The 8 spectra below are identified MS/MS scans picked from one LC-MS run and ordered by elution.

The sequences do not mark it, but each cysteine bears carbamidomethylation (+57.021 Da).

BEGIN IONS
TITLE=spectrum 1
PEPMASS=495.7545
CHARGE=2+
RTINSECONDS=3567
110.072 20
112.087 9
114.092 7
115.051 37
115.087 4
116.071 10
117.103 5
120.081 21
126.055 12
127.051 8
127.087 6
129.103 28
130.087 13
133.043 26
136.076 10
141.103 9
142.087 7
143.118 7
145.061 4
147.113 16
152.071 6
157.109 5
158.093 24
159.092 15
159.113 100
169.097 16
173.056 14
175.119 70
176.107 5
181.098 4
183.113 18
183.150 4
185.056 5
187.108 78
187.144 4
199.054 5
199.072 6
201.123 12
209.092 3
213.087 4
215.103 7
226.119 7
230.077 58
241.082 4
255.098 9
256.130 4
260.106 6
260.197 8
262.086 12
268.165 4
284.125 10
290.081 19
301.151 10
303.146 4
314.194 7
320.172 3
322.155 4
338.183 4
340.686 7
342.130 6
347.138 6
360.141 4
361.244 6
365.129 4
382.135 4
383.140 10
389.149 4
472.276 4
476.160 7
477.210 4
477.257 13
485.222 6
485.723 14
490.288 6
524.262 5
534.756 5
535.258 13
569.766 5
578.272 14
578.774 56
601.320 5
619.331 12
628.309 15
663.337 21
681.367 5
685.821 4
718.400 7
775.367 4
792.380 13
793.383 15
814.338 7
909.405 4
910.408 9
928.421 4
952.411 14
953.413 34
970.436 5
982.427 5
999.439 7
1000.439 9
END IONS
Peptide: (ac)-TEVEETLK
Match confidence: 0.90
Alternative assignments: n/a
Precursor error: +2.8 ppm
From protein: Dynein light chain roadblock-type 2 (Dynlrb2, Q9DAJ5)
Measured neutral mass: 989.494 Da
Order not shown by the fragments: T1-E2
Marked peaks: 129.103 = y1-18 | 147.113 = y1 | 130.087 = y1-17 | 619.331 = y5 | 116.071 = a1 | 255.098 = b2-18 | 260.197 = y2 | 718.400 = y6 | 490.288 = y4 | 361.244 = y3 | 601.320 = y5-18 | 472.276 = y4-18

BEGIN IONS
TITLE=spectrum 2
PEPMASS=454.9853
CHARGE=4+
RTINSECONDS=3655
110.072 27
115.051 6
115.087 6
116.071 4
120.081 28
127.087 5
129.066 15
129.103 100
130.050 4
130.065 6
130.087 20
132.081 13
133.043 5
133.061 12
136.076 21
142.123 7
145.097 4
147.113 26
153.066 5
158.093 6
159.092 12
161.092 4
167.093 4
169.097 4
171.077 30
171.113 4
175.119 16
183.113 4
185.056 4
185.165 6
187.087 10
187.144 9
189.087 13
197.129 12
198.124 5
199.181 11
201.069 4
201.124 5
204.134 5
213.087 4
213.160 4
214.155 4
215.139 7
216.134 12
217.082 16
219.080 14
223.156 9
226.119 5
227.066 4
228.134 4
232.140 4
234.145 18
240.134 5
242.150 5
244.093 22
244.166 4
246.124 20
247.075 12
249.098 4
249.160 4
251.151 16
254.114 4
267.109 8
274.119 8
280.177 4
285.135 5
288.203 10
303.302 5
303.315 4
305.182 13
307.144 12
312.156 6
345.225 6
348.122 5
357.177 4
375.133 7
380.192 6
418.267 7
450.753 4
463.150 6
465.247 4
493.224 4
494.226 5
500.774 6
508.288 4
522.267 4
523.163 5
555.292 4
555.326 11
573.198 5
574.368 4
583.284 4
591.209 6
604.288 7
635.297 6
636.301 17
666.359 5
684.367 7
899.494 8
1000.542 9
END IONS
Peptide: TDMDQIITSKEHLASK
Match confidence: 0.99
Alternative assignments: n/a
Precursor error: +4.6 ppm
From protein: Protein Niban 2 (Niban2, Q8R1F1)
Measured neutral mass: 1815.912 Da
Order not shown by the fragments: T1-D2, S9-K10
Marked peaks: 129.103 = y1-18 | 110.072 = H immonium | 147.113 = y1 | 130.087 = y1-17 | 234.145 = y2 | 217.082 = b2 | 189.087 = a2 | 305.182 = y3 | 216.134 = y2-18 | 555.326 = y5 | 1000.542 = y9 | 899.494 = y8 | 418.267 = y4 | 684.367 = y6 | 375.133 = int MDQ | 500.774 = y9^2 | 463.150 = b4 | 380.192 = int EHL | 591.209 = b5 | 666.359 = y6-18 | 201.124 = y4-17^2 | 573.198 = b5-18 | 348.122 = b3 | 357.177 = int DQI | 508.288 = int KEHL

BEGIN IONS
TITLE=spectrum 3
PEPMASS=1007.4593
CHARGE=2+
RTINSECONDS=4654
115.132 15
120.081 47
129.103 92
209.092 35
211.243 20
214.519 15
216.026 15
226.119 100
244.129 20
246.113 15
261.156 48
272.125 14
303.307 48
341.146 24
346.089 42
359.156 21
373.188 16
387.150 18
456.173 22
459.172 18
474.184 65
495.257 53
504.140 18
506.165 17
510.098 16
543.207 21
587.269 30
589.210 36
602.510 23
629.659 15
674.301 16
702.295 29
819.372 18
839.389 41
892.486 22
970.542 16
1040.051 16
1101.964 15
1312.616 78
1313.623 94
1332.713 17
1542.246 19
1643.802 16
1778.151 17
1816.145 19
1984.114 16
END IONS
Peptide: DKDDDLPQFTSAGESFNK
Match confidence: 0.90
Alternative assignments: n/a
Precursor error: +3.8 ppm
From protein: Cytosol aminopeptidase (Lap3, Q9CPY7)
Measured neutral mass: 2012.904 Da
Order not shown by the fragments: D1-K2, P7-T10, S11-E14, S15-F16, N17-K18
Marked peaks: 226.119 = b2-18 | 1313.623 = y12 isotope | 129.103 = y1-18 | 1312.616 = y12 | 474.184 = b4 | 495.257 = y4 | 261.156 = y2 | 120.081 = F immonium | 346.089 = int DDD | 839.389 = y8 | 589.210 = b5 | 702.295 = b6 | 341.146 = b3-18 | 456.173 = b4-18 | 359.156 = b3 | 244.129 = b2 | 819.372 = y15-18^2 | 459.172 = int DDDL | 674.301 = a6 | 373.188 = int PQF

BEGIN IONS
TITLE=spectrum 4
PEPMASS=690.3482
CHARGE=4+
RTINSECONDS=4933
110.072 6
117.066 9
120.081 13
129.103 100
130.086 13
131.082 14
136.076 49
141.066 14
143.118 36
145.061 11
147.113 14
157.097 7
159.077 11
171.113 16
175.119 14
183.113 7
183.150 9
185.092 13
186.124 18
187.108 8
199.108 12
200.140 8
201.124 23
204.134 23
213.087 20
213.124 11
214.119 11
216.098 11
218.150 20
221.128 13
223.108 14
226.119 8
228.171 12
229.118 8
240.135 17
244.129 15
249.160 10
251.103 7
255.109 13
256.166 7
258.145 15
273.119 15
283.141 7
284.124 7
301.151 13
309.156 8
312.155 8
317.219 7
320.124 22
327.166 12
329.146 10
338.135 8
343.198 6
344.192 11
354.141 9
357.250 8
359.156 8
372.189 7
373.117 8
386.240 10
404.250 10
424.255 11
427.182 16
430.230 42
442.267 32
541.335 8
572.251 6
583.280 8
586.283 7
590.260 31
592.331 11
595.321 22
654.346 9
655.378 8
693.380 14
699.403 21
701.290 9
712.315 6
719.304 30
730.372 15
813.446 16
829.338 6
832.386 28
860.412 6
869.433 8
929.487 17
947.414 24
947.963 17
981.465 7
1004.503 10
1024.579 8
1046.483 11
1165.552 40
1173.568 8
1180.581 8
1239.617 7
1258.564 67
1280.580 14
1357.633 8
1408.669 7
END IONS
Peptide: SGVGLSSYLSAAEKKDPSCQTSTSLGK
Match confidence: 0.99
Alternative assignments: n/a
Precursor error: +5.3 ppm
From protein: Specifically androgen-regulated gene protein (Sarg, Q8BI29)
Measured neutral mass: 2757.364 Da
Order not shown by the fragments: S1-G2, L5-Y8, S10-K14, P17-S18, C19-Q20, S22-T23
Marked peaks: 129.103 = y1-18 | 136.076 = Y immonium | 1165.552 = y11 | 204.134 = y2 | 320.124 = int SSY-18 | 186.124 = y2-18 | 947.963 = y18^2 | 240.135 = int GLS-18 | 258.145 = int GLS | 244.129 = b3 | 147.113 = y1 | 1280.580 = y12 | 693.380 = y7 | 301.151 = b4 | 130.086 = y1-17 | 145.061 = b2 | 214.119 = int GVG | 592.331 = y6 | 1004.503 = y19^2 | 404.250 = y4 | 386.240 = y4-18 | 117.066 = a2 | 359.156 = int SAAE | 583.280 = y11^2 | 187.108 = y2-17 | 226.119 = b3-18 | 338.135 = int SSY | 283.141 = b4-18 | 317.219 = y3 | 1408.669 = y13 | 981.465 = y9 | 343.198 = int LSAA | 860.412 = y16-17^2
Probably mixed in: GTNVDVKVPDVDLECPDAK [z=3] - 159.077 = b2 | 218.150 = y2 | 273.119 = b3 | 372.189 = b4 | 430.230 = y4 | 586.283 = b6 | 590.260 = y5 | 719.304 = y6 | 813.446 = b8 | 832.386 = y7 | 947.414 = y8 | 1046.483 = y9 | 1239.617 = b12 | 1258.564 = y11 | 1357.633 = y12

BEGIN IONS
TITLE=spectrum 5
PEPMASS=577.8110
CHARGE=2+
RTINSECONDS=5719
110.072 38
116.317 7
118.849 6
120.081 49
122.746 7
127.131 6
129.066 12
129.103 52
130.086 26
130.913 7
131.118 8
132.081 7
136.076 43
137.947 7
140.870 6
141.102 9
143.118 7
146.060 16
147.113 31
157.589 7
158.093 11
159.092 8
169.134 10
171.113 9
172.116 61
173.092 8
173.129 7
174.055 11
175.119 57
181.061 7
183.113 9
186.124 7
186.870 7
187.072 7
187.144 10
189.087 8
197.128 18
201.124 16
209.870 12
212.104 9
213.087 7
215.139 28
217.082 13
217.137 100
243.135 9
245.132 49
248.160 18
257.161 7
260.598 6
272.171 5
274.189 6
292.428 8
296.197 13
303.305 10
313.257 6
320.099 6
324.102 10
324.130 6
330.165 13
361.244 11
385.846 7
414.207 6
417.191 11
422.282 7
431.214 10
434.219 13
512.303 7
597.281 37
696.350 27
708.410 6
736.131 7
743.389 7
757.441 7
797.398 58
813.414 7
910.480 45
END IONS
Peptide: MLLTVYCVR
Match confidence: 0.98
Alternative assignments: n/a
Precursor error: +7.5 ppm
Measured neutral mass: 1153.607 Da
Order not shown by the fragments: M1-L2
Marked peaks: 217.137 = a2 | 797.398 = y6 | 175.119 = y1 | 245.132 = b2 | 910.480 = y7 | 136.076 = Y immonium | 597.281 = y4 | 696.350 = y5 | 434.219 = y3 | 158.093 = y1-17 | 417.191 = y3-17 | 257.161 = y2-17 | 274.189 = y2

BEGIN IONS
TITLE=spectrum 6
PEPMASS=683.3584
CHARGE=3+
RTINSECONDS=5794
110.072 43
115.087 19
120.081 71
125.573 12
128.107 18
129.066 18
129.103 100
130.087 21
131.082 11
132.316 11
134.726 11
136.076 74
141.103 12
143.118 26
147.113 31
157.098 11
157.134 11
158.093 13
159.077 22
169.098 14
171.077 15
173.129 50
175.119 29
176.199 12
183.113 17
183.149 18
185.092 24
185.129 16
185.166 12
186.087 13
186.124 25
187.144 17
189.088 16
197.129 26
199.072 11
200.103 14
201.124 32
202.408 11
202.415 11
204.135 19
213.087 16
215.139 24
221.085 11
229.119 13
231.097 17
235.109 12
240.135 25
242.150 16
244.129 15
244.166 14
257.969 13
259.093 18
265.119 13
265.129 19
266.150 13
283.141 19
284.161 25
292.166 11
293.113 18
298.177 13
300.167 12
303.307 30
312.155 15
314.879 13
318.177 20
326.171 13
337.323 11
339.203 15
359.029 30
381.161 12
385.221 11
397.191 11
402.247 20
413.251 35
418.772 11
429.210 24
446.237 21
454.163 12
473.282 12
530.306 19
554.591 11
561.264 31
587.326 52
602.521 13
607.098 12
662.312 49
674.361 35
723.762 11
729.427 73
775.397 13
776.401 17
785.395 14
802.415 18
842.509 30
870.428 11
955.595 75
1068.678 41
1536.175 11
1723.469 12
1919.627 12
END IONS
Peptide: VTTSLQALATGTELTDQNGK
Match confidence: 0.90
Alternative assignments: n/a
Precursor error: +4.9 ppm
From protein: Serine/threonine-protein kinase VRK3 (Vrk3, Q8K3G5)
Measured neutral mass: 2047.053 Da
Order not shown by the fragments: V1-T2, T3-E13
Marked peaks: 129.103 = y1-18 | 173.129 = a2 | 662.312 = y6 | 201.124 = b2 | 147.113 = y1 | 561.264 = y5 | 284.161 = b3-18 | 186.124 = y2-18 | 429.210 = y4-17 | 130.087 = y1-17 | 446.237 = y4 | 318.177 = y3 | 204.135 = y2 | 183.113 = b2-18 | 775.397 = y7 | 300.167 = y3-18

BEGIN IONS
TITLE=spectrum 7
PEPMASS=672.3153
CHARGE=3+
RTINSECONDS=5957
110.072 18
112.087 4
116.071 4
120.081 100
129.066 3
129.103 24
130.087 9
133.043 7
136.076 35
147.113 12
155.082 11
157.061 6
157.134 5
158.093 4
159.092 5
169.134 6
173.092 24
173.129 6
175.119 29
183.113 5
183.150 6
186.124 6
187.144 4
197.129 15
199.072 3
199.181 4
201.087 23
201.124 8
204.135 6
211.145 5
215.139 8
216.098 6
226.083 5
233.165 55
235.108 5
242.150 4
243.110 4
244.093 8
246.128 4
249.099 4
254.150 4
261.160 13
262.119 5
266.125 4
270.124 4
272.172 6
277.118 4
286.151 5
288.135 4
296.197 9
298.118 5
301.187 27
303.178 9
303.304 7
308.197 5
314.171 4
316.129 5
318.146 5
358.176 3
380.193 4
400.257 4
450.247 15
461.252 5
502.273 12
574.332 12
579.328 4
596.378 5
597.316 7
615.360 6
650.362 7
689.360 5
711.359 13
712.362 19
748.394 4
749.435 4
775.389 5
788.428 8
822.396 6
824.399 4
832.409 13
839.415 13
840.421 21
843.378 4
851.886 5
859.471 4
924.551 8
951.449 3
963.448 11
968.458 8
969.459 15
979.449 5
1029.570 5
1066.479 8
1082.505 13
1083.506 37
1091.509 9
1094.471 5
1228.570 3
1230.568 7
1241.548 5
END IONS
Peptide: AELACLEHQMGCLGNVGR
Match confidence: 0.99
Alternative assignments: n/a
Precursor error: +2.9 ppm
From protein: Coiled-coil domain containing 187 (Ccdc187, A0A2I3BPI0)
Measured neutral mass: 2013.924 Da
Order not shown by the fragments: A1-E2, A4-E7, G14-G17
Marked peaks: 175.119 = y1 | 173.092 = a2 | 201.087 = b2 | 110.072 = H immonium | 832.409 = y8 | 502.273 = y5 | 963.448 = y9 | 1091.509 = y10 | 133.043 = C(cam) immonium | 615.360 = y6 | 775.389 = y7 | 314.171 = b3 | 158.093 = y1-17 | 112.087 = R-17 immonium | 1228.570 = y11

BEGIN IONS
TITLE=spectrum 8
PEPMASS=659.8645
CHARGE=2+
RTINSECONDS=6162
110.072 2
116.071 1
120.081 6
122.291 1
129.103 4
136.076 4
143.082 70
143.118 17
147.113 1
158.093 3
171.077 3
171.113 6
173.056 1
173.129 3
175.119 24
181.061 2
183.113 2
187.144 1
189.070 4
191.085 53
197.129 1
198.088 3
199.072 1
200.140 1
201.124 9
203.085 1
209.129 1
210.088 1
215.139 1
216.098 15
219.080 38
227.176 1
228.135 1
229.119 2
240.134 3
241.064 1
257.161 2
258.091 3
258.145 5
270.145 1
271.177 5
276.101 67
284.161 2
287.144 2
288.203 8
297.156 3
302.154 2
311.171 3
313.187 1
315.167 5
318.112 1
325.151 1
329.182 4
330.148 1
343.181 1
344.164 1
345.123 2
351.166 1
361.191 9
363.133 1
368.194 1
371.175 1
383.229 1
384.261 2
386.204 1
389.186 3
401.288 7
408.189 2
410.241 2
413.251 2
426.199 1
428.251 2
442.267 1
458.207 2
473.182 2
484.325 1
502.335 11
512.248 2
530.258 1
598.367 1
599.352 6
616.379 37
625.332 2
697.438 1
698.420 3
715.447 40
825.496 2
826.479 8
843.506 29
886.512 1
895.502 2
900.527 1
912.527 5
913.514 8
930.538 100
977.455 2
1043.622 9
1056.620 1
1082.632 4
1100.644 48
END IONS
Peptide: SMGLSQVNTLLR
Match confidence: 0.99
Alternative assignments: n/a
Precursor error: +5.3 ppm
From protein: Ciliary rootlet coiled-coil protein 2 (Crocc2, F6XLV1)
Measured neutral mass: 1317.714 Da
Order not shown by the fragments: S1-M2
Marked peaks: 930.538 = y8 | 276.101 = b3 | 191.085 = a2 | 1100.644 = y10 | 715.447 = y6 | 219.080 = b2 | 616.379 = y5 | 843.506 = y7 | 175.119 = y1 | 143.118 = int GL-28 | 216.098 = int SQ | 502.335 = y4 | 201.124 = int LS | 1043.622 = y9 | 361.191 = a4 | 288.203 = y2 | 913.514 = y8-17 | 826.479 = y7-17 | 401.288 = y3 | 599.352 = y5-17 | 171.113 = int GL | 258.145 = int GLS | 271.177 = y2-17 | 315.167 = int SQV | 912.527 = y8-18 | 329.182 = int LSQ | 1082.632 = y10-18 | 189.070 = int MG | 389.186 = b4 | 240.134 = int GLS-18 | 258.091 = b3-18 | 311.171 = int LSQ-18 | 158.093 = y1-17 | 297.156 = int SQV-18 | 698.420 = y6-17 | 173.129 = int LS-28 | 198.088 = int SQ-18 | 825.496 = y7-18 | 384.261 = y3-17 | 183.113 = int LS-18 | 428.251 = int LSQV | 302.154 = int MGL | 413.251 = y7-18^2 | 458.207 = b5-18 | 484.325 = y4-18 | 215.139 = int TL | 598.367 = y5-18 | 386.204 = int GLSQ | 442.267 = int NTLL | 371.175 = b4-18 | 697.438 = y6-18 | 200.140 = int QV-28 | 228.135 = int QV | 197.129 = int TL-18 | 227.176 = int LL | 187.144 = int TL-28

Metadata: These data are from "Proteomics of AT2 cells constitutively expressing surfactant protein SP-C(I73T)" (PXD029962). The analysed material came from Mus musculus. Experimental condition: strain: C57BL/6J; material: isolated lung alveolar type 2 cells; genotype: Sftpc I73T knock-in (I73T/CreERT). The digestion used trypsin. Spectra were recorded on Q Exactive HF using HCD fragmentation.